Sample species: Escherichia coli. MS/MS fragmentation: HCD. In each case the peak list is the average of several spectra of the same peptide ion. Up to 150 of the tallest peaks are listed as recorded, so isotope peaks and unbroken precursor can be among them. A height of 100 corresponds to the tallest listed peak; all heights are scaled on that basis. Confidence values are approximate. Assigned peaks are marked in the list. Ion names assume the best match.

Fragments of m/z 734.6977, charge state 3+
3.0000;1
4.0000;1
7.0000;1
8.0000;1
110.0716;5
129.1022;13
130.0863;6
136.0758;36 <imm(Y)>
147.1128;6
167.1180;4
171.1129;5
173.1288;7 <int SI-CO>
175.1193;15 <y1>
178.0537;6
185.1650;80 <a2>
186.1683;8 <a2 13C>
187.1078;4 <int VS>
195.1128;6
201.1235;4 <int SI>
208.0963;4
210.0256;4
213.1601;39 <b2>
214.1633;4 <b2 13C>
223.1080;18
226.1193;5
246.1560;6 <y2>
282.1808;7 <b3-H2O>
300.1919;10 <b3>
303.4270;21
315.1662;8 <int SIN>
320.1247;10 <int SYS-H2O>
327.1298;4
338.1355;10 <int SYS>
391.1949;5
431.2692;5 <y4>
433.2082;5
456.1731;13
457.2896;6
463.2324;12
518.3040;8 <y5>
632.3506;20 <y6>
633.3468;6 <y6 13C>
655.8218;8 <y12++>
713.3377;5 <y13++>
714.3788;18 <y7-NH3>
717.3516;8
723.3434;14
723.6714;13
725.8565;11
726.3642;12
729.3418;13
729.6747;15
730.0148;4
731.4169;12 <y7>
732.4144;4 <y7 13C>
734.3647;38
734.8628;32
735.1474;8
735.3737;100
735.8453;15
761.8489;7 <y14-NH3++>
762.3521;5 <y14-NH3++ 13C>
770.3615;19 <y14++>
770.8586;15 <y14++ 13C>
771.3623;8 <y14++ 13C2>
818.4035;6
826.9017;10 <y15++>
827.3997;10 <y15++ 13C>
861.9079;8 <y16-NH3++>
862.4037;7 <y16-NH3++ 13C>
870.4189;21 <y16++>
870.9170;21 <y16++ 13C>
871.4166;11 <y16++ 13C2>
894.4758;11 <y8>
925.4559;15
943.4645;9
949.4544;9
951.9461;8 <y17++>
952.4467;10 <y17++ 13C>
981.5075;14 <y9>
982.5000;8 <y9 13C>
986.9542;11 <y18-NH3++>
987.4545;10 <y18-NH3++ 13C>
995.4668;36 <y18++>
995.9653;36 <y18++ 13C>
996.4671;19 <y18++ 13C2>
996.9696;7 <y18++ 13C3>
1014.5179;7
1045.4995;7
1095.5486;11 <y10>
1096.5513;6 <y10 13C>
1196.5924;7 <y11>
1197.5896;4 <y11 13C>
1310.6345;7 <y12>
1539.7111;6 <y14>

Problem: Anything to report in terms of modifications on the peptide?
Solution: Nope.

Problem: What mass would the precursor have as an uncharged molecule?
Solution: Take the m/z, subtract 1.00728, multiply what remains by 3, and you get 2201.071 Da.

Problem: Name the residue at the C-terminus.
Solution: Arginine (R).

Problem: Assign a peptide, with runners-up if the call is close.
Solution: IVSYSINDNTNSYVNSGKAR
ID confidence: 99%
Also possible: -